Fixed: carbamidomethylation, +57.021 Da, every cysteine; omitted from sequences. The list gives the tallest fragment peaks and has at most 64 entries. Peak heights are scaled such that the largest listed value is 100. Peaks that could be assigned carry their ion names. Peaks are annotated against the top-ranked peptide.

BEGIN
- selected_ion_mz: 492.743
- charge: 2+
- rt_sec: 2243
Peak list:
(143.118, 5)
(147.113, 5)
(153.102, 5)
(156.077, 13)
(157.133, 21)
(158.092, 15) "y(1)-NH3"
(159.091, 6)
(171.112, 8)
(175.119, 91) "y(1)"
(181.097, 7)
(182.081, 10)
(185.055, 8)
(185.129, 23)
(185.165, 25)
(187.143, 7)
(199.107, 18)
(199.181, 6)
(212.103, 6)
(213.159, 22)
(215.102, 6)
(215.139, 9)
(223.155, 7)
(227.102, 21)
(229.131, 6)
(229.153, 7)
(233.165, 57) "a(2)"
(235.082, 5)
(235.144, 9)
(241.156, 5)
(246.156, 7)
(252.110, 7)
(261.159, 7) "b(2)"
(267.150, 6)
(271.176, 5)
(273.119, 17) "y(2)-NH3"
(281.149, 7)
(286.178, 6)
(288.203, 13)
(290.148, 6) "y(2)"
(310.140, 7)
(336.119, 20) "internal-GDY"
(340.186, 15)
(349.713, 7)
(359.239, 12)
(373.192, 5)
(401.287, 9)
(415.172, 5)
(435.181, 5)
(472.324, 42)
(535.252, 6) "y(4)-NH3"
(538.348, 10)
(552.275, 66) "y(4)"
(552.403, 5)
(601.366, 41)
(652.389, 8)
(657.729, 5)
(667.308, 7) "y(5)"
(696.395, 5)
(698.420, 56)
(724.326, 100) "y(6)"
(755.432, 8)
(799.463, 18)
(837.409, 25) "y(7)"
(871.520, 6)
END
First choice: FLGDYVDR
Posterior probability: 99%
Modified residues: none; Calculated mass: 983.4712 Da; Matched intensity: 41%; Bond coverage: 6 of 7; Precursor neutral mass: 983.471 Da; Cleavage: one end was not made by the enzyme; Order not fixed by the main ion series: Y5-V6

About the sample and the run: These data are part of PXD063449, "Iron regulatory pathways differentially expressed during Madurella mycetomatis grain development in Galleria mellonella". Sample: Madurella mycetomatis. The sample: strain: MM55; material: mycelia; treatment: iron limitation; time: 7 days; medium: iron-deplete yeast nitrogen base with glucose and glutamine, pH 6.5; extract: SDS lysate, FASP tryptic digest. The protease used was trypsin. Recorded with HCD fragmentation (instrument: Q Exactive).